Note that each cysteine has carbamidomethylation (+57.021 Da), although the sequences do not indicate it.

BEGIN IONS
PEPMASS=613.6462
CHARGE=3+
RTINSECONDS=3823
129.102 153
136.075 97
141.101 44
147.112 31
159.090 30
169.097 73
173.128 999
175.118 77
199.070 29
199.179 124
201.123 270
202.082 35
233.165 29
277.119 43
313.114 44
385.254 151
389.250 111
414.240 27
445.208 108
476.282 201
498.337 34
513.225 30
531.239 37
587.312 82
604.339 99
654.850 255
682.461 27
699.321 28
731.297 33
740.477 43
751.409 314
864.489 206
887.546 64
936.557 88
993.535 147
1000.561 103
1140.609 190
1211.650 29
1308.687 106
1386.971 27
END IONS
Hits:
  SLESNPAFEIFQSK(+114.04)K 99%
Chemical formula: C82H127N21O27
Backbone bonds with an ion: 10 of 14
Observed mass: 1837.917 Da
Order not shown by the fragments: S1-L2, E3-N5, P6-A7
Peak labels: 147.11 [y1], 389.25 [y2], 476.28 [y3], 604.34 [y4], 751.41 [y5], 864.49 [y6], 993.54 [y7], 1140.61 [y8], 1308.69 [y10], 654.85 [y10(2+)], 201.12 [b2], 531.24 [b5], 129.10 [y1-H2O], 587.31 [y4-NH3], 513.23 [b5-H2O], 173.13 [a2], 141.10 [internal PA-CO], 169.10 [internal PA], 202.08 [internal SN], 277.12 [internal FE], 445.21 [internal PAFE]

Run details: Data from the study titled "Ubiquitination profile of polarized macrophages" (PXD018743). Taxon: Mus musculus. Sample details: material: macrophages; treatment: lipopolysaccharide; extract: K-ε-GG ubiquitin remnant peptide enrichment. Protease for the digest: trypsin. Fragmentation by HCD; spectra measured on Q Exactive.